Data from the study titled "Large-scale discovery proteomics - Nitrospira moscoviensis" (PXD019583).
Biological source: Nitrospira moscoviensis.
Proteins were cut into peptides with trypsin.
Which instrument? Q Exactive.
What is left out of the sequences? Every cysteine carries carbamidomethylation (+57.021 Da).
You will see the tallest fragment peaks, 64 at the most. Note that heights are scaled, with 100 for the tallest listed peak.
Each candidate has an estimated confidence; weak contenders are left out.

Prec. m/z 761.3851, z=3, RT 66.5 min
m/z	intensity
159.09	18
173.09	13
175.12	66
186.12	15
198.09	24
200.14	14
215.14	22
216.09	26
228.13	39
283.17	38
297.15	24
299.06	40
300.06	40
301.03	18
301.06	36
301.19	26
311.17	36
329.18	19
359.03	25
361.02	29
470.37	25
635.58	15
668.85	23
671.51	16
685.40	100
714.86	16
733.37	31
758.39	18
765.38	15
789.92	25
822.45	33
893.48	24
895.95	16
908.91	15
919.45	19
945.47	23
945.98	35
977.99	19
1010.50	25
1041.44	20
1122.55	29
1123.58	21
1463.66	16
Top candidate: AGSIVEM(ox)IETLNDAHPGLKDR - almost certain, 99%
Formula: C96H160N28O34S
Theoretical neutral mass: 2281.1372 Da
Precursor error: -1.7 ppm
Intensity explained: 42%
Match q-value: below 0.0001
From protein: Molybdopterin synthase sulfur carrier subunit (NITMOv2_2400, A0A0K2GCY2)
Residues: 24-44
Taxon: Nitrospira moscoviensis
Stretches of unproven order: A1-S3, V5-M7, T10-L11, N12-D13, P16-D20
Fragment matches:
y1	175.12
y6	685.40
y7	822.45
y8	893.48
y10	1122.55
y12^2	668.85
y13^2	733.37
y14^2	789.92
b3	216.09
b4	329.18
y16-NH3^2	919.45
b3-H2O	198.09
b4-H2O	311.17
a4	301.19